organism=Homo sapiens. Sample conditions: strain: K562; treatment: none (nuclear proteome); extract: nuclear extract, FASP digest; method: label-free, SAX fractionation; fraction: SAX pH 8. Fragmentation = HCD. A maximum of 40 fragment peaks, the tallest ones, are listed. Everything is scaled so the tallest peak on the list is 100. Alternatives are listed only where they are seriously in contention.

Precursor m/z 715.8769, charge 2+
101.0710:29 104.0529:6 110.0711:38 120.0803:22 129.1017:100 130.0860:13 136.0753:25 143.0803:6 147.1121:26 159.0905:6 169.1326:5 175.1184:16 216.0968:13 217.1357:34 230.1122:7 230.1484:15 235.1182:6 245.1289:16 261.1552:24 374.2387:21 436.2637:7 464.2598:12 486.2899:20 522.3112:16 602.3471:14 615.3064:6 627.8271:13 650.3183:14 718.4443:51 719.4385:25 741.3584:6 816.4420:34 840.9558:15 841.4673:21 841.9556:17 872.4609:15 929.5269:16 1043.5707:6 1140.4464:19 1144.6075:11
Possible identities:
  ASQTNLVDLDLGGK (confidence 99%)
Molecular formula: C60H103N17O23
Calculated monoisotopic mass: 1429.7413 Da
Precursor error: -1.4 ppm
Protein match: Condensin complex subunit 1 (NCAPD2, Q15021)
Protein positions: 135-148
Taxon: Homo sapiens
Observed mass: 1429.739 Da
Residues the ladder does not order: A1-Q3, V7-D8, L9-D10
Fragment matches:
  147.11 y1
  261.16 y3
  374.24 y4
  602.35 y6
  816.44 y8
  929.53 y9
  1043.57 y10
  1144.61 y11
  615.31 b6
  129.10 y1-H2O
  130.09 y1-NH3
  101.07 imm(Q)